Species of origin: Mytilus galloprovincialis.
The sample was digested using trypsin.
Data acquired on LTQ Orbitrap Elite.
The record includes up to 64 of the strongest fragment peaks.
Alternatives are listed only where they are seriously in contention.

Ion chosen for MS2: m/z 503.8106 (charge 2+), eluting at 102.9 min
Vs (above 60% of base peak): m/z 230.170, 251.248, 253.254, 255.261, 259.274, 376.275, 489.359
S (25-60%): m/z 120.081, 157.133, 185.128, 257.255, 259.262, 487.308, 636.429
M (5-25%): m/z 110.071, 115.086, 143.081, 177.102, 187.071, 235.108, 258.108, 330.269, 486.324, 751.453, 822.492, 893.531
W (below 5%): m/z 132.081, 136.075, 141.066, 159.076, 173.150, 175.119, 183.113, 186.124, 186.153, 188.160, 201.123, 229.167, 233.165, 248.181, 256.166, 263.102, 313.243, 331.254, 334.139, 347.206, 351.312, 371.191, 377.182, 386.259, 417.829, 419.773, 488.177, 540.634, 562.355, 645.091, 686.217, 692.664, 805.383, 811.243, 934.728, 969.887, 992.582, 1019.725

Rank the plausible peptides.
LAADFLK[TMT6plex]
Estimated confidence: 99%

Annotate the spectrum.
ion	m/z
Imm-F	120.081
a2	157.133
b2	185.128
cleaved tag	230.170
b3	256.166
internal AAD	258.108
internal ADF	334.139
b4	371.191
y1	376.275
y2	489.359
y3	636.429
y4	751.453
y5	822.492
y6	893.531

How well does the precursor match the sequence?
Calculated m/z: 503.8104; error: +0.5 ppm.

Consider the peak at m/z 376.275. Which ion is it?
m/z 376.275 is assigned as y1, that is, the last residue (K), charge 1+.

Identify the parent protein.
aspartate transaminase (MGAL_10B042773, A0A8B6GLQ5), residues 113 to 119.

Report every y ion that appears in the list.
y1, y2, y3, y4, y5 and y6.